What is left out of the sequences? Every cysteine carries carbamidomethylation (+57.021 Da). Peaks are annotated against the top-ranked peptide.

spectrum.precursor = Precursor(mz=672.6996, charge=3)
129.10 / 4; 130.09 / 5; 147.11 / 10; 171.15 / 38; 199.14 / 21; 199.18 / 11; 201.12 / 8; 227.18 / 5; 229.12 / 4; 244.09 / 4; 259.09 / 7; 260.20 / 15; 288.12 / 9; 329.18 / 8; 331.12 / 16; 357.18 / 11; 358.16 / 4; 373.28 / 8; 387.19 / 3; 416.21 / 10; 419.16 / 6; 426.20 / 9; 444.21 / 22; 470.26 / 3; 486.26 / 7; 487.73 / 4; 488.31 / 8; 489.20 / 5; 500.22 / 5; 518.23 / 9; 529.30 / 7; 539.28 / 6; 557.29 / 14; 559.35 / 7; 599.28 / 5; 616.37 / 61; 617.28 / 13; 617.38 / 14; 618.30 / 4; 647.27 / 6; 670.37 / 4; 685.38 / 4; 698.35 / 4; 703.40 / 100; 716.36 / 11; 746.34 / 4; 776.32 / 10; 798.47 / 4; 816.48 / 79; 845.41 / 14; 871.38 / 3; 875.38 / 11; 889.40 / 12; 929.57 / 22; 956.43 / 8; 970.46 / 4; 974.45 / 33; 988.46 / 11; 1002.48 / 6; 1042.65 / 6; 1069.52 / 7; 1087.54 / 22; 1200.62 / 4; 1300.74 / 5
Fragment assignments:
- 147.11: y1 +K
- 260.20: y2 +I
- 373.28: y3 +I
- 488.31: y4 +D
- 616.37: y6 +GA
- 703.40: y7 +S
- 816.48: y8 +L
- 929.57: y9 +I
- 1042.65: y10 +L
- 1300.74: y12 +EE
- 199.14: b2 +VV
- 486.26: b5 +TGE
- 716.36: b7 +MV
- 845.41: b8 +E
- 974.45: b9 +E
- 1087.54: b10 +L
- 1200.62: b11 +I
- 129.10: y1-H2O
- 130.09: y1-NH3
- 685.38: y7-H2O
- 798.47: y8-H2O
- 599.28: b6-H2O
- 698.35: b7-H2O
- 956.43: b9-H2O
- 1069.52: b10-H2O
- 171.15: a2
- 199.18: LI-CO internal
- 201.12: VT internal
- 227.18: LI internal
- 229.12: VE internal
- 244.09: GAD internal
- 259.09: EE internal
- 288.12: TGE internal
- 329.18: LSGA internal
- 331.12: SGAD internal
- 357.18: GADI internal
- 358.16: VEE internal
- 387.19: VTGE internal
- 419.16: TGEM internal
- 489.20: EMVE internal
Best candidate: VVTGEMVEELILSGADIIK
Conf.: confident, 99%
Also possible: none close
Modifications: none
Calculated mass: 2015.0860 Da
Bonds covered: 13 of 18
Precursor neutral mass: 2015.077 Da

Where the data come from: The sample analysed here came from Homo sapiens. The method of fragmentation was HCD.